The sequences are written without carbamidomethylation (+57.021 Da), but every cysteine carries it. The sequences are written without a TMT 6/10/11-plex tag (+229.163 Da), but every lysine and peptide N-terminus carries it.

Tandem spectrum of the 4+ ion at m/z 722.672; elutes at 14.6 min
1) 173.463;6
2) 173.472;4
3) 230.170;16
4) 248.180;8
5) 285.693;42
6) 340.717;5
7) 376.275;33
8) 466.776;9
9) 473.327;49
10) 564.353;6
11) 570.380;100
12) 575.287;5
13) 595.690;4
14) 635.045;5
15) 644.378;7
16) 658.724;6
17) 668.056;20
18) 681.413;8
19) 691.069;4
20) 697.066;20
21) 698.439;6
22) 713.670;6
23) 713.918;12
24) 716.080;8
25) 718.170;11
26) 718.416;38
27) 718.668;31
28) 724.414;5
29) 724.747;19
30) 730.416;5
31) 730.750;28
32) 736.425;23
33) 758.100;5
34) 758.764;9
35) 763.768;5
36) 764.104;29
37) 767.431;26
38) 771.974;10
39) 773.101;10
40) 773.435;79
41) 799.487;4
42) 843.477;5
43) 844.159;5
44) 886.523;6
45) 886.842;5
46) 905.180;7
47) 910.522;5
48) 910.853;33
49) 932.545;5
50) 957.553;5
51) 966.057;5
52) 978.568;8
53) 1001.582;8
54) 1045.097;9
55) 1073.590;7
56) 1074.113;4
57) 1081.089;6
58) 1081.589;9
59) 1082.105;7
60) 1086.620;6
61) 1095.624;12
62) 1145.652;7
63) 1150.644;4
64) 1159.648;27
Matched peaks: 570.38 = y3; 773.44 = b16³⁺; 473.33 = y2; 285.69 = y3²⁺; 718.42 = precursor-NH3⁴⁺; 376.28 = y1; 718.67 = precursor-NH3⁴⁺ M+1; 730.75 = b15³⁺; 1159.65 = b16²⁺; 668.06 = b13³⁺; 697.07 = b14³⁺; 230.17 = tag ion; 1095.62 = b15²⁺; 718.17 = precursor-H2O⁴⁺; 771.97 = b8²⁺; 466.78 = b4²⁺; 1045.10 = b14²⁺; 1001.58 = b13²⁺; 681.41 = y4-NH3; 978.57 = y15²⁺; 644.38 = b12³⁺; 698.44 = y4; 1086.62 = y8-H2O; 886.52 = y6; 575.29 = b3; 843.48 = y12-NH3²⁺; 966.06 = b12²⁺; 932.55 = b4; 957.55 = y7; 799.49 = y5; 1150.64 = b16-H2O²⁺
What it could be:
#1 ESEKPVGKPGSFASTQPPK	99%
Theoretical neutral mass: 2886.6626 Da; Share of listed intensity explained: 67%; Organism: Chaetomium thermophilum; Peptide ends: one end was not made by the enzyme; Order taken from the database: E1-E3, P5-K8, P9-F12

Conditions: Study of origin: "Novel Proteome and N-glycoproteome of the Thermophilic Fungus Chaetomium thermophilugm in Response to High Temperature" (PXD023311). The analysed material came from Thermochaetoides thermophila. Conditions of this sample: strain: CGMCC 3.17990; material: mycelium; medium: CCM medium; time: 3 days growth; temperature: 30, 50 and 55 °C mixed in one TMT set; fraction: 11. Cleaved with trypsin. The spectra come from Q Exactive Plus, and fragmentation was by HCD.